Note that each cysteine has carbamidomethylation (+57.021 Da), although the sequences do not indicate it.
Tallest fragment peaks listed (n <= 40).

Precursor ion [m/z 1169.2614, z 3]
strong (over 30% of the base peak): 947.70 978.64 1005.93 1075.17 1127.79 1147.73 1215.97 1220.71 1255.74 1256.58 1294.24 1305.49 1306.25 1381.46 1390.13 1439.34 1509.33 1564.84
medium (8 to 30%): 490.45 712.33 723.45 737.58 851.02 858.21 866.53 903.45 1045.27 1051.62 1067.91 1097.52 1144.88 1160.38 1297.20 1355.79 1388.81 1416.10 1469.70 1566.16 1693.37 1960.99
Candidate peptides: none found
Observed mass: 3504.762 Da

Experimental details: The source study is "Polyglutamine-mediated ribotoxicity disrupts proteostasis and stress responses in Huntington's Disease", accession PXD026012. The study covers Homo sapiens and Mus musculus. The study asks how polyglutamine-expanded huntingtin disrupts translation, leading to ribosome pausing, collisions and eIF5A depletion in Huntington's disease models. Proteomics was done on isolated polysomes, including RNase-digested polysomes, and on detergent-resistant aggregate fractions from HD mouse brain and cultured cells. Experimental condition: method: CID, ion trap MS/MS peak list (MaxQuant). Protease: trypsin. Fragments were measured at unit resolution, so match them within 0.5 m/z.